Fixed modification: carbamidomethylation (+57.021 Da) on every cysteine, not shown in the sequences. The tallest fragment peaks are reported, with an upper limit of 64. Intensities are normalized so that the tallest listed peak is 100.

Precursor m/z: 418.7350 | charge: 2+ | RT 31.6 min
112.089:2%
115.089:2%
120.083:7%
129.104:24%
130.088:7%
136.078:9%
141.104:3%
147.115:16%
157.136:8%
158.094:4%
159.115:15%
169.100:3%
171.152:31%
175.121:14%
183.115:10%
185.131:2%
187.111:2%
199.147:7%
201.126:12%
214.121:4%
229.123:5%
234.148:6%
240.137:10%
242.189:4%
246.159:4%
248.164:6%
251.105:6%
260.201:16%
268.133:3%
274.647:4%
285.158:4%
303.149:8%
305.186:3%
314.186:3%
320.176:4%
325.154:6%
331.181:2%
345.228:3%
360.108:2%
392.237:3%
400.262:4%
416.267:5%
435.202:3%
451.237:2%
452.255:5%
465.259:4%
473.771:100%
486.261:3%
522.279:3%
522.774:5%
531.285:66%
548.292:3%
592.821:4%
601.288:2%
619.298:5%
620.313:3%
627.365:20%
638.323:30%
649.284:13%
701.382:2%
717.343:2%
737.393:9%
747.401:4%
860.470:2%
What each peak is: y1+ at 147.115, y2+ at 248.164, y4+ at 452.255, y6+ at 638.323, y7+ at 737.393, b2+ at 199.147, y1-H2O+ at 129.104, y1-NH3+ at 130.088, y6-H2O+ at 620.313, a2+ at 171.152, F immonium at 120.083
Leading candidate: VVGEGFTK (0.98)
PTMs: none
Formula: C38H61N9O12
Monoisotopic mass: 835.4440 Da
Mass error: +13.7 ppm
Intensity explained: 25%
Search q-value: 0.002
Protein match: YitT family protein (RAK27_06710, A0AAW9K1I8)
Protein positions: 269-276

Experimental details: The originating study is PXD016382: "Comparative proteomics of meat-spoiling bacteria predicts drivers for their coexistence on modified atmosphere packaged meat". Conditions of this sample: material: bacterial cells; medium: meat simulation medium; time: exponential growth phase. Proteins were subjected to digestion with trypsin. Run on Q Exactive HF-X, fragmented with HCD.